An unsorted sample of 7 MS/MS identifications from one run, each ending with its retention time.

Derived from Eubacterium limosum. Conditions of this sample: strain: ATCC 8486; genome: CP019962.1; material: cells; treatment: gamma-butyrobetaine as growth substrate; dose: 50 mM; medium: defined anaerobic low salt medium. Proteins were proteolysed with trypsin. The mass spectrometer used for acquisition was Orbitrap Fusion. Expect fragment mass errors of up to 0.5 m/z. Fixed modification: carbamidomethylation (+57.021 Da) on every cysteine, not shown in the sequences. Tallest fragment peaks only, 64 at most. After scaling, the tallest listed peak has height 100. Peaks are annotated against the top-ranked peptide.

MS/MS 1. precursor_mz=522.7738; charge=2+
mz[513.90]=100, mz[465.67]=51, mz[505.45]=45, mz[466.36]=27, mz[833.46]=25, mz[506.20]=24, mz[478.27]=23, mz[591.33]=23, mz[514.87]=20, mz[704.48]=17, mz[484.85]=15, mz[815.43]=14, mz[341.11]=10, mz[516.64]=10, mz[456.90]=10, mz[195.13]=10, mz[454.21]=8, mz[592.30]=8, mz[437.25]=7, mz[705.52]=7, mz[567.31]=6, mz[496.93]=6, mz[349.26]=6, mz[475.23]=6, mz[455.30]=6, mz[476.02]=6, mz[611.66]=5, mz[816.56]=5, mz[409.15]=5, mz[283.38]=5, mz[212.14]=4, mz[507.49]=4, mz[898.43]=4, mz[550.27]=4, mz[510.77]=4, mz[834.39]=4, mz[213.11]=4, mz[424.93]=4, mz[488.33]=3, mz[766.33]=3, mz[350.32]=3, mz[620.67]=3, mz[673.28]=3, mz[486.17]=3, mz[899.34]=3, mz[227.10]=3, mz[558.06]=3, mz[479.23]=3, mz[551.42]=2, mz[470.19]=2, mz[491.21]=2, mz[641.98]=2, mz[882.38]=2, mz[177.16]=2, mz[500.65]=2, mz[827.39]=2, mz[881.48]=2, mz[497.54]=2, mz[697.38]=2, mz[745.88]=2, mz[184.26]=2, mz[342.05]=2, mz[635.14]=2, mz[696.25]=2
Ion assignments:
| m/z | ion |
|---|---|
| 349.26 | y3 |
| 478.27 | y4 |
| 591.33 | y5 |
| 704.48 | y6 |
| 833.46 | y7 |
| 465.67 | y8++ |
| 212.14 | b2 |
| 341.11 | b3 |
| 454.21 | b4 |
| 567.31 | b5 |
| 827.39 | b7 |
| 898.43 | b8 |
| 815.43 | y7-H2O |
| 456.90 | y8-H2O++ |
| 195.13 | b2-NH3 |
| 437.25 | b4-NH3 |
| 550.27 | b5-NH3 |
| 881.48 | b8-NH3 |
| 513.90 | p-H2O++ |
| 479.23 | y4 isotope |
| 592.30 | y5 isotope |
| 705.52 | y6 isotope |
| 816.56 | y7-H2O isotope |
| 834.39 | y7 isotope |
| 899.34 | b8 isotope |
Best match: NPELIEMAK
How sure: near certain, 99%
Other possibilities: none
RT (min): 27.3

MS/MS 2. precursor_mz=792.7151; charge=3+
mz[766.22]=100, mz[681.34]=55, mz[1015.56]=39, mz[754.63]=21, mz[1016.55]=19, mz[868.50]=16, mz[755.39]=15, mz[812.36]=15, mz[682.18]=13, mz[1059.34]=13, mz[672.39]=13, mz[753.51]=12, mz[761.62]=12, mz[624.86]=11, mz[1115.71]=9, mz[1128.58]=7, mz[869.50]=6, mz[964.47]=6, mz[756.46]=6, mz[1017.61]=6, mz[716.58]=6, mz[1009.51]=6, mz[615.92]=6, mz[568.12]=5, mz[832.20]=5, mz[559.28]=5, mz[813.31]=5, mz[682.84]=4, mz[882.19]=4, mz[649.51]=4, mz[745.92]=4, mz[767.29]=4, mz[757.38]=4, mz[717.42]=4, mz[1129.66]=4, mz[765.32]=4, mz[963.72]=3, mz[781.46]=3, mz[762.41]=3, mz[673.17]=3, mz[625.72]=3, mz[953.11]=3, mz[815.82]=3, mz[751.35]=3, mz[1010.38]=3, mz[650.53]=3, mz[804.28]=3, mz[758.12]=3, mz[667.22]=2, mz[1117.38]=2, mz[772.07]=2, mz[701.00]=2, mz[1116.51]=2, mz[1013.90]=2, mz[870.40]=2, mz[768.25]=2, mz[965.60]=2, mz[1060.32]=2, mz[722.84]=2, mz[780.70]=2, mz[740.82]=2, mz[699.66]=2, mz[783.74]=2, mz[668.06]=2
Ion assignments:
| m/z | ion |
|---|---|
| 753.51 | y7 |
| 868.50 | y8 |
| 1015.56 | y9 |
| 1128.58 | y10 |
| 804.28 | b7 |
| 1117.38 | b10 |
| 624.86 | b11++ |
| 681.34 | b12++ |
| 754.63 | b13++ |
| 812.36 | b14++ |
| 1059.34 | b19++ |
| 1115.71 | b20++ |
| 672.39 | b12-H2O++ |
| 869.50 | y8 isotope |
| 1016.55 | y9 isotope |
| 1129.66 | y10 isotope |
Best match: GM[Oxidation]EHGM[Oxidation]EPTDMLFDPLALVIK
How sure: very likely, 95%
Other possibilities: none
RT (min): 39.7

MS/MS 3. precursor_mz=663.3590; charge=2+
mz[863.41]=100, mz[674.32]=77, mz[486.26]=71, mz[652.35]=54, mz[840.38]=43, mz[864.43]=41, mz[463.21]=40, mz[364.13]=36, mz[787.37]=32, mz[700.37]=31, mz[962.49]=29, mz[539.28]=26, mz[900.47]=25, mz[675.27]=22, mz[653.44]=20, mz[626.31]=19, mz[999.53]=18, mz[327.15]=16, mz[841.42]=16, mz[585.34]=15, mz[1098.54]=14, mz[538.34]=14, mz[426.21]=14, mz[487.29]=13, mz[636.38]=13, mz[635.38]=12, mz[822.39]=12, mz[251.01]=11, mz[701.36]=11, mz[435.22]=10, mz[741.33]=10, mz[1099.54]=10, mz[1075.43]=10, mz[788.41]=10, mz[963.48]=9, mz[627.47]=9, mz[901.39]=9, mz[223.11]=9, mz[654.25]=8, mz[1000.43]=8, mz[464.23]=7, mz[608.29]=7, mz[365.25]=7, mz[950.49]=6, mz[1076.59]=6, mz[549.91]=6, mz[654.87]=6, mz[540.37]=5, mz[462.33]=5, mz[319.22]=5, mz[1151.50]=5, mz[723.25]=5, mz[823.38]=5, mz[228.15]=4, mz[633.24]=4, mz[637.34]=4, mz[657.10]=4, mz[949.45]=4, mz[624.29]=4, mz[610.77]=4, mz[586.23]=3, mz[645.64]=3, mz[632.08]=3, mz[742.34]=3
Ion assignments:
| m/z | ion |
|---|---|
| 486.26 | y4 |
| 585.34 | y5 |
| 700.37 | y6 |
| 863.41 | y7 |
| 962.49 | y8 |
| 538.34 | y9++ |
| 251.01 | b2 |
| 364.13 | b3 |
| 463.21 | b4 |
| 626.31 | b5 |
| 741.33 | b6 |
| 840.38 | b7 |
| 1151.50 | b10 |
| 610.77 | y10-H2O++ |
| 608.29 | b5-H2O |
| 723.25 | b6-H2O |
| 822.39 | b7-H2O |
| 223.11 | a2 |
| 435.22 | a4 |
| 365.25 | b3 isotope |
| 464.23 | b4 isotope |
| 487.29 | y4 isotope |
| 586.23 | y5 isotope |
| 627.47 | b5 isotope |
| 701.36 | y6 isotope |
| 742.34 | b6 isotope |
| 841.42 | b7 isotope |
| 864.43 | y7 isotope |
| 963.48 | y8 isotope |
Best match: SYLVYDVPLTR
How sure: near certain, 99%
Other possibilities: none
RT (min): 32.0

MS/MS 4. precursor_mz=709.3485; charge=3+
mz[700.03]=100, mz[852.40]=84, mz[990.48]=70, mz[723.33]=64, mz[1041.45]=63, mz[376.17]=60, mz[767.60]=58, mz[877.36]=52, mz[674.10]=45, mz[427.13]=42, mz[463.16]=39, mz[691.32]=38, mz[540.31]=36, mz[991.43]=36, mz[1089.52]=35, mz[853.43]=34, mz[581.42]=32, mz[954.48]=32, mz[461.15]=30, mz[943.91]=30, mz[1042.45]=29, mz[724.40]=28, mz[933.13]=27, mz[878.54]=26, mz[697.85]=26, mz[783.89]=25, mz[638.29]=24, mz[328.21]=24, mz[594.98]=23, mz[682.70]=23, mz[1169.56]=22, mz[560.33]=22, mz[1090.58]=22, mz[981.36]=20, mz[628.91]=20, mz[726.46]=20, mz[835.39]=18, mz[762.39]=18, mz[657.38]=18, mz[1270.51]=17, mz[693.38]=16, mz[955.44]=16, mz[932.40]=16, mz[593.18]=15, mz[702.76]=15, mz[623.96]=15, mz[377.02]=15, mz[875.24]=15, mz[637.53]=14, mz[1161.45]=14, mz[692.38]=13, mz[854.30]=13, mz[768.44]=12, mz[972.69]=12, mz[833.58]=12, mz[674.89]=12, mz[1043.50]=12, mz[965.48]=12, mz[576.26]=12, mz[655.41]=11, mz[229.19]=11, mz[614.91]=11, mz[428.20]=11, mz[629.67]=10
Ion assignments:
| m/z | ion |
|---|---|
| 461.15 | y4 |
| 560.33 | y5 |
| 723.33 | y6 |
| 852.40 | y7 |
| 965.48 | y8 |
| 767.60 | y13++ |
| 875.24 | y15++ |
| 932.40 | y16++ |
| 593.18 | b5 |
| 1161.45 | b10 |
| 581.42 | b10++ |
| 638.29 | b11++ |
| 702.76 | b12++ |
| 783.89 | b13++ |
| 833.58 | b14++ |
| 835.39 | y7-NH3 |
| 628.91 | b11-H2O++ |
| 693.38 | b12-H2O++ |
| 990.48 | b17++ or y17++ |
| 724.40 | y6 isotope |
| 853.43 | y7 isotope |
Best match: FDDTNPVKEDIEYVNSIK
How sure: near certain, 99%
Other possibilities: none
RT (min): 32.5

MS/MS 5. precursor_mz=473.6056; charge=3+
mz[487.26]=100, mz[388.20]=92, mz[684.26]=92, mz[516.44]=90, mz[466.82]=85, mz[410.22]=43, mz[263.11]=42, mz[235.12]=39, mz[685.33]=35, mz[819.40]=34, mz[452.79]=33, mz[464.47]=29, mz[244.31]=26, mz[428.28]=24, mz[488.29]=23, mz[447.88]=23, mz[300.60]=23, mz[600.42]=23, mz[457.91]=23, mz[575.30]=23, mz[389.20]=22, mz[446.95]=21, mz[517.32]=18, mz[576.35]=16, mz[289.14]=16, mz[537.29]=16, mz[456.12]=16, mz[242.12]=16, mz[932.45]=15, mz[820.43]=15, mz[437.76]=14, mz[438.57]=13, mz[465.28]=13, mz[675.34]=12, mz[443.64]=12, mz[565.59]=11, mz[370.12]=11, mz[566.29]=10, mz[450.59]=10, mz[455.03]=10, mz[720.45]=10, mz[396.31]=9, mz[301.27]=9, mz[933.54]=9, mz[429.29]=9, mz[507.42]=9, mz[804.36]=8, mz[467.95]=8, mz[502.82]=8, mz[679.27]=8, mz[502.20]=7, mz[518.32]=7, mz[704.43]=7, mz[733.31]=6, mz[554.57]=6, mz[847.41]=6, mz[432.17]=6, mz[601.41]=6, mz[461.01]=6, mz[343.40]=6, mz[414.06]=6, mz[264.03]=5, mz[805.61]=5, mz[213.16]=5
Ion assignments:
| m/z | ion |
|---|---|
| 289.14 | y2 |
| 388.20 | y3 |
| 487.26 | y4 |
| 244.31 | y4++ |
| 600.42 | y5 |
| 518.32 | b4 |
| 720.45 | b6 |
| 819.40 | b7 |
| 410.22 | b7++ |
| 932.45 | b8 |
| 466.82 | b8++ |
| 516.44 | b9++ |
| 566.29 | b10++ |
| 457.91 | b8-H2O++ |
| 507.42 | b9-H2O++ |
| 389.20 | y3 isotope |
| 488.29 | y4 isotope |
| 601.41 | y5 isotope |
| 820.43 | b7 isotope |
| 933.54 | b8 isotope |
Best match: FKELSDVIVVNR
How sure: near certain, 99%
Other possibilities: none
RT (min): 28.6

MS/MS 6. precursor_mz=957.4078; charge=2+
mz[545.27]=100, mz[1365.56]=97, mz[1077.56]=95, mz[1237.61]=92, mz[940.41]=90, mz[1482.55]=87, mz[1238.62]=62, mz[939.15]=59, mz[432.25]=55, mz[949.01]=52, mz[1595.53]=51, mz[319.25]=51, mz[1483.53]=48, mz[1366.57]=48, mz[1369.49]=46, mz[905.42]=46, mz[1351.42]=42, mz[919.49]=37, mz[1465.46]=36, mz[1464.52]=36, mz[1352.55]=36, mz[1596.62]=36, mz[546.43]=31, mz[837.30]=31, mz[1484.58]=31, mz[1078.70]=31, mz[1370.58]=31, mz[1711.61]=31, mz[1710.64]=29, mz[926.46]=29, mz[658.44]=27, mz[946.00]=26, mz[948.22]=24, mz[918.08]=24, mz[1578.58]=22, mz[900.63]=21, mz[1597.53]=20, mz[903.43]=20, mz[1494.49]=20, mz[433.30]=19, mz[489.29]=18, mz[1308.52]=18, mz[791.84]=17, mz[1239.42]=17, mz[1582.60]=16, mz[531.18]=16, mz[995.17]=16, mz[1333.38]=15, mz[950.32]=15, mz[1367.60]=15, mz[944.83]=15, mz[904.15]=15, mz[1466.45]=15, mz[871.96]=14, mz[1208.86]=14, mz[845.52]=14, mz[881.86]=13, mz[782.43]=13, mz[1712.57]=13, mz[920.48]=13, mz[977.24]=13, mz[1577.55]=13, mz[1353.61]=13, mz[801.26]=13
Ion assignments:
| m/z | ion |
|---|---|
| 319.25 | y3 |
| 432.25 | y4 |
| 545.27 | y5 |
| 658.44 | y6 |
| 919.49 | y8 |
| 1077.56 | y10 |
| 1237.61 | y11 |
| 1308.52 | y12 |
| 1365.56 | y13 |
| 791.84 | y15++ |
| 837.30 | b8 |
| 995.17 | b10 |
| 1369.49 | b13 |
| 1482.55 | b14 |
| 1595.53 | b15 |
| 1710.64 | b16 |
| 782.43 | y15-H2O++ |
| 531.18 | b5-H2O |
| 977.24 | b10-H2O |
| 1464.52 | b14-H2O |
| 1577.55 | b15-H2O |
| 948.22 | p-H2O++ |
| 433.30 | y4 isotope |
| 546.43 | y5 isotope |
| 920.48 | y8 isotope |
| 1078.70 | y10 isotope |
| 1238.62 | y11 isotope |
| 1366.57 | y13 isotope |
| 1370.58 | b13 isotope |
| 1465.46 | b14-H2O isotope |
| 1483.53 | b14 isotope |
| 1596.62 | b15 isotope |
| 1711.61 | b16 isotope |
Best match: DGCSEGACGTCTIIIDGK
How sure: near certain, 99%
Other possibilities: none
RT (min): 27.2

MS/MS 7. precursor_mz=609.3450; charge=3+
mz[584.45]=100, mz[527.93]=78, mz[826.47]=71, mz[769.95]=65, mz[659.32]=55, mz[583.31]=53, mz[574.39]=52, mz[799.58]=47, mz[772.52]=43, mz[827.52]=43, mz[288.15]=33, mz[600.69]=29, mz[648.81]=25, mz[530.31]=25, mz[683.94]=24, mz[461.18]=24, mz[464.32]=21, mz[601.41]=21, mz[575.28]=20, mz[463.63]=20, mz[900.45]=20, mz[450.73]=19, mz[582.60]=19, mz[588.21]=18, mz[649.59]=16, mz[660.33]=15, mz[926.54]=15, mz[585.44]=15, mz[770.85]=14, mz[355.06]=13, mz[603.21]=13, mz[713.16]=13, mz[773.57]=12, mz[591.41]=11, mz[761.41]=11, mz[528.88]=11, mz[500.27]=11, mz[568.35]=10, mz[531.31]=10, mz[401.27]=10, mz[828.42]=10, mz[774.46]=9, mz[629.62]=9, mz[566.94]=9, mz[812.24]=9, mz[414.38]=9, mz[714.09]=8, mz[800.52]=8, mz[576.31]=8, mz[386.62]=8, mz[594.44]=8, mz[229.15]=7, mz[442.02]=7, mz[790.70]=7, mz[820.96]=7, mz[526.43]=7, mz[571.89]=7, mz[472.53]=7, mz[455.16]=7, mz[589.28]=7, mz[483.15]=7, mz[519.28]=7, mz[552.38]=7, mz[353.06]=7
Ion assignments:
| m/z | ion |
|---|---|
| 288.15 | y2 |
| 401.27 | y3 |
| 530.31 | y4 |
| 659.32 | y5 |
| 772.52 | y6 |
| 386.62 | y6++ |
| 900.45 | y7 |
| 450.73 | y7++ |
| 500.27 | y8++ |
| 799.58 | y13++ |
| 229.15 | b2 |
| 414.38 | b7++ |
| 926.54 | b8 |
| 463.63 | b8++ |
| 527.93 | b9++ |
| 584.45 | b10++ |
| 648.81 | b11++ |
| 769.95 | b13++ |
| 826.47 | b14++ |
| 531.31 | y4 isotope |
| 660.33 | y5 isotope |
| 773.57 | y6 isotope |
Best match: NNPKPLYVQLEELIR
How sure: near certain, 99%
Other possibilities: none
RT (min): 36.8